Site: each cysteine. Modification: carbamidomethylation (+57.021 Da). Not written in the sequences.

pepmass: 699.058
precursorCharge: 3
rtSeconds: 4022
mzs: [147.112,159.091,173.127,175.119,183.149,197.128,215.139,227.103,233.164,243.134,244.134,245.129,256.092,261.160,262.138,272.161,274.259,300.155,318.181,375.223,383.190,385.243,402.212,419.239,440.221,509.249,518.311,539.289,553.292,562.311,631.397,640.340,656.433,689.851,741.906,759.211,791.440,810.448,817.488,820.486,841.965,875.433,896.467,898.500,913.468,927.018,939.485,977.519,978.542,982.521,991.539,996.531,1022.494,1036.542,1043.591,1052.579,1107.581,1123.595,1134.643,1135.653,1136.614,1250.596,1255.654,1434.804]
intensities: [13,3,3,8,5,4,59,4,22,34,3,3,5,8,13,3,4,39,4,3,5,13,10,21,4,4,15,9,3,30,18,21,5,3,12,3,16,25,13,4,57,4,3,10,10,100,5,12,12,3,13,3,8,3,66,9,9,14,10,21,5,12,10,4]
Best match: LEGLTVARPDPESVLVPFR
Match confidence: firm, 99%
Not ruled out: nothing close
Mods: none
Formula: C95H155N25O28
Calculated mass: 2094.1473 Da
Bond coverage: 13 of 18
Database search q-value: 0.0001
Neutral mass: 2094.152 Da
Matched peaks: 175.12 is y1, 197.13 is internal VP, 215.14 is a2, 227.10 is internal PE, 243.13 is b2, 245.13 is internal PF, 272.16 is a3, 300.16 is b3, 385.24 is internal LTVA, 402.21 is y3-NH3, 419.24 is y3, 518.31 is y4, 631.40 is y5, 741.91 is y13++, 791.44 is y14++, 817.49 is y7, 841.97 is y15++, 898.50 is y16++, 927.02 is y17++, 982.52 is y18-H2O++, 991.54 is y18++, 1043.59 is y9, 1052.58 is b10, 1255.65 is y11

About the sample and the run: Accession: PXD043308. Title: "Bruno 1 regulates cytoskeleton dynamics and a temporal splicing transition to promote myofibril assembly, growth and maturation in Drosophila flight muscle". The sample originates from Drosophila melanogaster. Recorded for this sample: material: flight muscle. Digestion: trypsin. Mass spectrometer: Q Exactive HF. Fragmentation method: HCD.